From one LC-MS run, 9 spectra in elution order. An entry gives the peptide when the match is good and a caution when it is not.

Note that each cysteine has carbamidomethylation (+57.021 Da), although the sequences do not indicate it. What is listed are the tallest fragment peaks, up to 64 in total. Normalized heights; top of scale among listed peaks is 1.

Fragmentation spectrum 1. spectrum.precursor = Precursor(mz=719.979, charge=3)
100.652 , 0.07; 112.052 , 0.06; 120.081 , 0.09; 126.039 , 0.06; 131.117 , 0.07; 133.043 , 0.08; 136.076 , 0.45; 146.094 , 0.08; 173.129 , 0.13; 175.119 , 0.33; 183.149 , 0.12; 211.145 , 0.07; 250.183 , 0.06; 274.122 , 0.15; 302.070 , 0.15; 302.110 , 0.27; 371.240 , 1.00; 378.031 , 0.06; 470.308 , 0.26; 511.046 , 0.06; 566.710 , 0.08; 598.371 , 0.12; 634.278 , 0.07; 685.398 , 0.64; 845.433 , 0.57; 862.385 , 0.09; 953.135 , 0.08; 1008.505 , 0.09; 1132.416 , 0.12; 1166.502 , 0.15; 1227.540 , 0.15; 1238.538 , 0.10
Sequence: QQKEEEM[Oxidation]DDYCSQVPVR as its M+1 isotope
Conf.: 98%
Could also be: none close
Chemical formula: C87H137N25O35S2; Calculated mass: 2155.9150 Da; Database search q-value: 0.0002; Neutral mass: 2156.915 Da (M+1 peak)
Peak assignments:
y1 175.119
y3 371.240
y4 470.308
y5 598.371
y6 685.398
y7 845.433
y8 1008.505
y10 1238.538
b9-NH3 1132.416
b9-NH3(2+) 566.710
Imm-C(cam) 133.043
Imm-Y 136.076

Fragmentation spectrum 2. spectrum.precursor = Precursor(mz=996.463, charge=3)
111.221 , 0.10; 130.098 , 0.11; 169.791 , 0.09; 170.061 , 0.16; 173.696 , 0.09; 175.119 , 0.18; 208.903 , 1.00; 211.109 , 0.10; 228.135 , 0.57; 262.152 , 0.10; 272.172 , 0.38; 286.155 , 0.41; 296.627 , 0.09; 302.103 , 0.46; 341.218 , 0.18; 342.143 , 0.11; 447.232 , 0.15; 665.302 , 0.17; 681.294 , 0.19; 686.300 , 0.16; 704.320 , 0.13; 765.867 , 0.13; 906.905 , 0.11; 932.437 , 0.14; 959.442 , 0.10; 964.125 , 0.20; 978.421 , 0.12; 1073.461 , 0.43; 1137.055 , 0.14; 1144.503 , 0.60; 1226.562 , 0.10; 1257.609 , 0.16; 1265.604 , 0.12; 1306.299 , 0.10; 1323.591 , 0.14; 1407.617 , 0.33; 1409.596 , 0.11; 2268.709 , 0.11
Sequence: LNLSENELKDEGCVQIANCIEEGHSK as its M+1 isotope
Conf.: 80%
Could also be: LNLSEN[Deamidated]ELKDEGCVQIANCIEEGHSK (prob. 10%)
Either deamidation, or the instrument picked a heavier isotope.
Neutral mass: 2986.367 Da (M+1 peak)
Peak assignments (top candidate):
y6 686.300
y8 959.442
y9 1073.461
y10 1144.503
y11 1257.609
y23(2+) 1323.591
b2 228.135
b3 341.218
y16-H2O(2+) 906.905
b2-NH3 211.109

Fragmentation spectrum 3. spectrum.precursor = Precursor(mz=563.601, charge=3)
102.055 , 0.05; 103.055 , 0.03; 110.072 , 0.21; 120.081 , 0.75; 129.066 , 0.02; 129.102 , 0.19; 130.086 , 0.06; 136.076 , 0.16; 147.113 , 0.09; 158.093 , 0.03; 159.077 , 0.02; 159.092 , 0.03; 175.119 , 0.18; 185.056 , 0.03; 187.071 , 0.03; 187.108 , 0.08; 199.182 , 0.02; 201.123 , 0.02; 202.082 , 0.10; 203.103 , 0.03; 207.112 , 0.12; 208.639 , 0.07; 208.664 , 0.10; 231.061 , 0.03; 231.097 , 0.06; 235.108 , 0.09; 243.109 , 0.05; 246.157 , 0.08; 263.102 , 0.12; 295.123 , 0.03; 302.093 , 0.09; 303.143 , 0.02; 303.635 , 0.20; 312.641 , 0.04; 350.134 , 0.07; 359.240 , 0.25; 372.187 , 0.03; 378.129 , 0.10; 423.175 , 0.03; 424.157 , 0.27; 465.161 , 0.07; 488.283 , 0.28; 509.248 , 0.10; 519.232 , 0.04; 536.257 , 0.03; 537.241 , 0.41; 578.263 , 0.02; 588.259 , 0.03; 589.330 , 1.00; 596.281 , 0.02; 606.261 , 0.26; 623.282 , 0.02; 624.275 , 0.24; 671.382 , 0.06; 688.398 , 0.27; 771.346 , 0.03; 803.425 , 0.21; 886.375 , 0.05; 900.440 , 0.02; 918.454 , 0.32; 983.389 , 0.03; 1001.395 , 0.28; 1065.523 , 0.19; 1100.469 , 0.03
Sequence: HN[Deamidated]GNISFDDVTEIAR
Conf.: 85%
Could also be: HNGN[Deamidated]ISFDDVTEIAR (prob. 10%)
Same sequence; the site is what is uncertain.
Chemical formula: C71H109N21O27; Calculated mass: 1687.7802 Da; Neutral mass: 1687.781 Da
Peak assignments (top candidate):
y1 175.119
y2 246.157
y3 359.240
y4 488.283
y5 589.330
y6 688.398
y7 803.425
y8 918.454
y9 1065.523
b4 424.157
b5 537.241
b6 624.275
b6(2+) 312.641
b7 771.346
b8 886.375
b9 1001.395
b10 1100.469
y1-NH3 158.093
y6-NH3 671.382
y8-H2O 900.440
b5-H2O 519.232
b6-H2O 606.261
b6-H2O(2+) 303.635
b9-H2O 983.389
a5 509.248
a6 596.281
int. IS 201.123
int. TE-CO 203.103
int. SF-CO 207.112
int. DD 231.061
int. TE 231.097
int. SF 235.108
int. FD 263.102
int. SFD 350.134
int. GNIS 372.187
int. FDD 378.129
int. SFDD 465.161
Imm-E 102.055
Imm-H 110.072
Imm-F 120.081

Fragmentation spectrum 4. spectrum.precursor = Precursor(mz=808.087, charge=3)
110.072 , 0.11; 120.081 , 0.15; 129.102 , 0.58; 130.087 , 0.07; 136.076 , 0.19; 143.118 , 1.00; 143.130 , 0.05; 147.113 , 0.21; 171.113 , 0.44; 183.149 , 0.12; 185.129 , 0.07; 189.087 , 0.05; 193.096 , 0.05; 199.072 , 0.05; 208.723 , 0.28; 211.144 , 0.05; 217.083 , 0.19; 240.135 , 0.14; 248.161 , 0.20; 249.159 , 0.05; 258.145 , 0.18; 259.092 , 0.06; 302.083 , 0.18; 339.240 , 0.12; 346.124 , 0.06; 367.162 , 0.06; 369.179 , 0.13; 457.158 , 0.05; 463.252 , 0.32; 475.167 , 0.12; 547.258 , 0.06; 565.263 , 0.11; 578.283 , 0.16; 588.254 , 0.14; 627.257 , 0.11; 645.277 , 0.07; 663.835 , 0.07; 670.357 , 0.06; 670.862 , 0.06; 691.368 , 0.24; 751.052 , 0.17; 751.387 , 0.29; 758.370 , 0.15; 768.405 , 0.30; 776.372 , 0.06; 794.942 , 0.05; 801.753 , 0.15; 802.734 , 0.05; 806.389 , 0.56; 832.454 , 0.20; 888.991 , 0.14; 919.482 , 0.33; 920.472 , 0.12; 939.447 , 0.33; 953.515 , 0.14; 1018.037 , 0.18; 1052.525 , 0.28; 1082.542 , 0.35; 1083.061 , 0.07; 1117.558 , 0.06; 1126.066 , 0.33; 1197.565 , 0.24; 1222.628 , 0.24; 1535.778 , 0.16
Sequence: GLSEEELKPIKDYIDLDSQTK as its M+1 isotope
Conf.: 99%
Could also be: none close
Chemical formula: C106H173N25O39; Calculated mass: 2420.2323 Da; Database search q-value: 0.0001; Neutral mass: 2421.239 Da (M+1 peak)
Peak assignments:
y1 147.113
y2 248.161
y4 463.252
y5 578.283
y6 691.368
y7 806.389
y8 919.482
y9 1082.542
y10 1197.565
y13 1535.778
y13(2+) 768.405
y14(2+) 832.454
y15(2+) 888.991
y16(2+) 953.515
y17(2+) 1018.037
y19(2+) 1126.066
y19(3+) 751.052
b2 171.113
b3 258.145
b6 645.277
b7 758.370
b12(2+) 670.357
y1-H2O 129.102
y1-NH3 130.087
y19-NH3(2+) 1117.558
b3-H2O 240.135
b4-H2O 369.179
b6-H2O 627.257
a2 143.118
parent-H2O(3+) 801.753
int. PI-CO 183.149
int. SE-CO 189.087
int. SE-H2O 199.072
int. PI 211.144
int. SE 217.083
int. EE 259.092
int. LKP 339.240
int. SEE 346.124
int. SEEE 475.167
Imm-Y 136.076
b12(2+) M+1 670.862
y19(3+) M+1 751.387

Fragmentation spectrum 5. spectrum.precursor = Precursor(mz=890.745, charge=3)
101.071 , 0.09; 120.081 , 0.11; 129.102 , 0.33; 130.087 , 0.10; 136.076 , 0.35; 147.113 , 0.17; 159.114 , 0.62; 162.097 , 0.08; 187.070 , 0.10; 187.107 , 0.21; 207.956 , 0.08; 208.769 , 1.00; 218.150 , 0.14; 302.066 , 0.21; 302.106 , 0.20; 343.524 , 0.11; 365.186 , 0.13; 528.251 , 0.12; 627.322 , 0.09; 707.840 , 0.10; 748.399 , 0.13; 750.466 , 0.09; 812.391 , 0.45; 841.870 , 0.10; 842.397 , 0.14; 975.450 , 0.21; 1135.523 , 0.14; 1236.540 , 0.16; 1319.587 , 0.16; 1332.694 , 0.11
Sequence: SVDCFEKLEQIGEGTYGQVYM[Oxidation]AK as its M+2 isotope
Conf.: 90%
Could also be: none close
Chemical formula: C116H178N28O40S2; Calculated mass: 2667.2197 Da; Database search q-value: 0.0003; Neutral mass: 2669.213 Da (M+2 peak)
Peak assignments:
y1 147.113
y2 218.150
y3 365.186
y4 528.251
y5 627.322
y7 812.391
y8 975.450
y12 1319.587
b2 187.107
b10 1236.540
y1-H2O 129.102
y1-NH3 130.087
y7-CH4SO 748.399
y13-H2O(2+) 707.840
a2 159.114
int. GE 187.070
Imm-Q 101.071
Imm-F 120.081
Imm-Y 136.076

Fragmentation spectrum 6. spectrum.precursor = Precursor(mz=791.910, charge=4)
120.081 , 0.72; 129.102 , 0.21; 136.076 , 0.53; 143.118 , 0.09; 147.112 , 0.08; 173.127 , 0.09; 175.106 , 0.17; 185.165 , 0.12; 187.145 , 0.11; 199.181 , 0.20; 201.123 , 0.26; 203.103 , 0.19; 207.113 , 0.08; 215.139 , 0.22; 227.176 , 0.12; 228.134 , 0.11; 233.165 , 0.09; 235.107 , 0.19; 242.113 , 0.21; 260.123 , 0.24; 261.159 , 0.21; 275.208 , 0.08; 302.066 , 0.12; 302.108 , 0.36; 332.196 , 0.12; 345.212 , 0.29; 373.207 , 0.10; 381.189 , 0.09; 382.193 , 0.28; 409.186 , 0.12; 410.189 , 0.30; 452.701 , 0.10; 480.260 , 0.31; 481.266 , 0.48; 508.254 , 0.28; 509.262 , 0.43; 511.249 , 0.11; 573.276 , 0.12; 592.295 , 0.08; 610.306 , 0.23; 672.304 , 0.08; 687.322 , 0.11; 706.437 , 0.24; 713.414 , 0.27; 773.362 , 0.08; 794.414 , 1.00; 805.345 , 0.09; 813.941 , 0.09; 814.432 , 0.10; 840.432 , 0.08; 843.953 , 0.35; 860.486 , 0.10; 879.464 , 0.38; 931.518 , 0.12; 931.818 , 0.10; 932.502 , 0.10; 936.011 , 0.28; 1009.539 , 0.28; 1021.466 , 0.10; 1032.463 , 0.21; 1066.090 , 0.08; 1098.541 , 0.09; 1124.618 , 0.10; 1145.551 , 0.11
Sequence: YAAEGSPEVQLFLAVPEEGSISKDELQKK as its M+2 isotope
Conf.: 90%
Could also be: none close
Chemical formula: C141H224N34O48; Calculated mass: 3161.6132 Da; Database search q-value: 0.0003; Source protein: Phenylalanine--tRNA ligase alpha subunit, cytoplasmic (At4g39280, Q9T034); Protein positions: 65-93; Neutral mass: 3163.611 Da (M+2 peak)
Peak assignments:
y1 147.112
y2 275.208
y14(2+) 794.414
y15(2+) 843.953
y16(2+) 879.464
y17(2+) 936.011
y18(2+) 1009.539
y19(2+) 1066.090
b2 235.107
b8 805.345
b10 1032.463
b11 1145.551
y1-H2O 129.102
a2 207.113
int. GSP 242.113
int. FLA 332.196
Imm-F 120.081
Imm-Y 136.076

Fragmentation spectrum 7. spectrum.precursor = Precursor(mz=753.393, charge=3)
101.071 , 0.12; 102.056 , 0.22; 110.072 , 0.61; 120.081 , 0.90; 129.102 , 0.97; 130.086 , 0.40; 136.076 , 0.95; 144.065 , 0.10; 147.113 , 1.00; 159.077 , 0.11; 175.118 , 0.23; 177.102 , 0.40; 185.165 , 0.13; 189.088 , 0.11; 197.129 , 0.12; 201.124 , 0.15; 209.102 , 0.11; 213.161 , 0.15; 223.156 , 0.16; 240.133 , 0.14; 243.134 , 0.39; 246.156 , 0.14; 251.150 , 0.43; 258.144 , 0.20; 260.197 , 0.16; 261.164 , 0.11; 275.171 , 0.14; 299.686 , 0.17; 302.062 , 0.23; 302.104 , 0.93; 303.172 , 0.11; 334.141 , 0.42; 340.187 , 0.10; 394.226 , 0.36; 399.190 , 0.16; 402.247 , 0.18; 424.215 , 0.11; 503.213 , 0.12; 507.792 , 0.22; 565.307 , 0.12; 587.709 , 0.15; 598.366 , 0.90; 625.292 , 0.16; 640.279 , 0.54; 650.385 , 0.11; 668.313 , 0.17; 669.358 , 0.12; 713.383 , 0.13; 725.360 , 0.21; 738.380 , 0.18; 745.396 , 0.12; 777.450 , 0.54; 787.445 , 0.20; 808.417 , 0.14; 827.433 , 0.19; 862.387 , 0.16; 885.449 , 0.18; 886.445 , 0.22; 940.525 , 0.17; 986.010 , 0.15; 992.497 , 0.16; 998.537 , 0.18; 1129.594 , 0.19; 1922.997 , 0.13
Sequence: DTSLAHIFIMN[Deamidated]NIHYIVQK
Conf.: 75%
Could also be: DTSLAHIFIMNN[Deamidated]IHYIVQK (prob. 15%)
Neutral mass: 2257.157 Da
Peak assignments (top candidate):
y1 147.113
y2 275.171
y5 650.385
y6 787.445
y6(2+) 394.226
y8(2+) 507.792
y9 1129.594
y9(2+) 565.307
b6 625.292
b7 738.380
b8 885.449
b9 998.537
b17(2+) 992.497
y1-H2O 129.102
y1-NH3 130.086
y2-NH3 258.144
b4-H2O 399.190
a2 189.088
Imm-Q 101.071
Imm-H 110.072
Imm-F 120.081
Imm-Y 136.076

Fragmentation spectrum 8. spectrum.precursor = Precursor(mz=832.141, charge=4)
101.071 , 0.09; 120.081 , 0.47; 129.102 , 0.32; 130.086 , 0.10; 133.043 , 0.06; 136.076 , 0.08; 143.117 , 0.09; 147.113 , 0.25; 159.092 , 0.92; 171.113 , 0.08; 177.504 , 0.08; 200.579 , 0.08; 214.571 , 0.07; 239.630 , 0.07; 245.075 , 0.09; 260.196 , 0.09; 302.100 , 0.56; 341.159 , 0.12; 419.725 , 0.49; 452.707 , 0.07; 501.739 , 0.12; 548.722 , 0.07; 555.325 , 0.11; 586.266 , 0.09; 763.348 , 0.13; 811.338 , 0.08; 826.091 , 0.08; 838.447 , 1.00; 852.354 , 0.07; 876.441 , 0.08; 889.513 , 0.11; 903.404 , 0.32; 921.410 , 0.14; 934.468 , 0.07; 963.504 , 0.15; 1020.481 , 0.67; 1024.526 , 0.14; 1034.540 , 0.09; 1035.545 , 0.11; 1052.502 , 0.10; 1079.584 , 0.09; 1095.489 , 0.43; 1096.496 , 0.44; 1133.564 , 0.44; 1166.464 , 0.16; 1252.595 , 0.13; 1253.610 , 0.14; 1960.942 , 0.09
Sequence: KEPACFSTVIPGWFSEM[Oxidation]SPMWPGEAHSLK as its M+3 isotope
Conf.: 70%
Could also be: KEPACFSTVIPGW[Oxidation]FSEMSPMWPGEAHSLK as its M+3 isotope (prob. 15%)
Same sequence; the site is what is uncertain.
Neutral mass: 3324.535 Da (M+3 peak)
Peak assignments (top candidate):
y1 147.113
y2 260.196
y5 555.325
y8 838.447
y8(2+) 419.725
y9 1024.526
y19(2+) 1095.489
b5 586.266
b8 921.410
b9 1020.481
b10 1133.564
y1-H2O 129.102
y1-NH3 130.086
b8-H2O 903.404
b9-H2O(2+) 501.739
int. PGW 341.159
Imm-F 120.081
Imm-C(cam) 133.043
Imm-W 159.092

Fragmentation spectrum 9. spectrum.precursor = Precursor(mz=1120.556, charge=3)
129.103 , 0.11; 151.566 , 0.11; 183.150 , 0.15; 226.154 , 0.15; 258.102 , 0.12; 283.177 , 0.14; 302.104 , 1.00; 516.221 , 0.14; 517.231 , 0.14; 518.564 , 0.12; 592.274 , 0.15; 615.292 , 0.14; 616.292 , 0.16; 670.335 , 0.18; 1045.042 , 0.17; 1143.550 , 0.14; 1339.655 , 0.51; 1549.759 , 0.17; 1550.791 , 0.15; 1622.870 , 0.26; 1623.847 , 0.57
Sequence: ALMAMPTPDFSLCLFLIPERVQM[Oxidation]EEQFK as its M+2 isotope
Conf.: 30%
Could also be: WYVYSFVKEHNHDLLPEQAHYFRSHR as its M+1 isotope (prob. 5%)
The evidence is split between these peptides.
Neutral mass: 3358.646 Da (M+2 peak)
Peak assignments (top candidate):
y10 1339.655
y12 1549.759
b6 615.292
y1-H2O 129.103
b6 M+1 616.292

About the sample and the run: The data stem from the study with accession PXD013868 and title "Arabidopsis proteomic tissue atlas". The material is from Arabidopsis thaliana. Recorded for this sample: strain: Columbia-0; genotype: wild type. Proteins were cut into peptides with trypsin. Run on Q Exactive HF, fragmented with HCD.